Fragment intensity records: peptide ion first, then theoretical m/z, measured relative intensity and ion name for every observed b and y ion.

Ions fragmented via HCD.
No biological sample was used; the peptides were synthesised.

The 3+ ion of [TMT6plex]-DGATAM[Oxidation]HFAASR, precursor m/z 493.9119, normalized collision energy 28
175.119	5	y1
262.151	2	y2
333.188	9	y3
344.680	36	y6++
404.225	54	y4
418.198	11	y7++
453.716	5	y8++
465.221	36	b7++
473.256	100	b3
504.240	3	y9++
538.755	20	b8++
539.759	3	y10++
551.294	60	y5
568.269	3	y11++
574.303	14	b4
609.792	3	b10++
645.341	28	b5
653.308	2	b11++
688.353	22	y6
792.376	20	b6
835.388	2	y7

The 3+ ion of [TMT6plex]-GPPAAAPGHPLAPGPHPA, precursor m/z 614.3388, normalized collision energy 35
187.108	77	y2
287.192	11	b1
288.150	1	y6++
324.167	4	y3
384.244	8	b2
421.219	5	y4
428.737	4	y9++
478.241	6	y5
493.274	40	b9++
497.267	2	y10++
541.801	9	b10++
552.334	37	b4
574.304	6	y12++
575.294	73	y6
598.343	20	b11++
623.371	73	b5
633.861	44	b12++
646.331	20	y7
694.409	100	b6
710.899	44	b14++
729.386	1	y16++
759.415	6	y8
791.461	2	b7
827.954	3	b16++
848.483	49	b8
856.468	50	y9
985.542	15	b9
1050.548	2	y11
1147.601	3	y12
1195.678	2	b11

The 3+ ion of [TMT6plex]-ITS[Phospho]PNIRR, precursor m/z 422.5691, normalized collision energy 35
166.114	2	y2++
175.119	35	y1
222.656	8	y3++
279.677	2	y4++
328.204	100	y5++
331.220	2	y2
343.254	15	b1
444.302	8	b2
558.347	3	y4

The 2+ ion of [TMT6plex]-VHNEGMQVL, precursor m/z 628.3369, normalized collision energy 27
132.102	1	y1
231.170	3	y2
355.195	2	b4++
359.229	2	y3
383.706	8	b5++
449.226	10	b6++
466.298	2	b2
513.255	100	b7++
562.790	35	b8++
580.340	2	b3
709.383	2	b4
766.405	2	b5
897.445	9	b6
1025.504	4	b7

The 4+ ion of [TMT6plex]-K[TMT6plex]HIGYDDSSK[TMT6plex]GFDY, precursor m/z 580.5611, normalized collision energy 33
182.081	64	y1
294.218	4	b1++
297.108	53	y2
298.869	1	b4+++
353.223	3	b5+++
362.747	28	b2++
391.566	15	b6+++
419.289	26	b3++
429.908	39	b7+++
447.800	21	b4++
458.919	18	b8+++
501.198	2	y4
529.332	11	b5++
586.845	33	b6++
587.428	2	b1
607.015	76	b10+++
626.023	100	b11+++
644.359	52	b7++
675.045	49	b12+++
687.875	13	b8++
713.388	78	b13+++
724.487	2	b2
731.391	2	b9++
858.456	5	y5
945.488	4	y6

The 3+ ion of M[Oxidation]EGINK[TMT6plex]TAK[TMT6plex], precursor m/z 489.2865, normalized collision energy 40
277.085	32	b2
334.107	23	b3
376.276	100	y1
447.313	47	y2
453.313	28	y4++
510.334	72	y5++
548.361	49	y3
566.876	18	y6++
595.387	48	y7++
659.908	7	y8++

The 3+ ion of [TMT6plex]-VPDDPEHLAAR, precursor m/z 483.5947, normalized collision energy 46
175.119	58	y1
246.156	10	y2
284.172	13	y5++
317.193	41	y3
329.239	100	b1
397.219	1	y7++
426.291	1	b2
430.277	61	y4
541.318	29	b3
567.336	30	y5
656.345	53	b4
696.379	11	y6
753.398	2	b5
793.432	8	y7
882.441	4	b6
1023.485	1	y9

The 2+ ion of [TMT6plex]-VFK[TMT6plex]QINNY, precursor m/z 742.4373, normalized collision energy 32
182.081	3	y1
296.124	10	y2
329.239	68	b1
410.167	8	y3
476.307	19	b2
481.315	75	b4++
537.857	75	b5++
594.879	100	b6++
651.900	100	b7++
833.565	11	b3
961.624	11	b4
1008.568	14	y6
1074.708	10	b5
1155.636	37	y7
1188.750	4	b6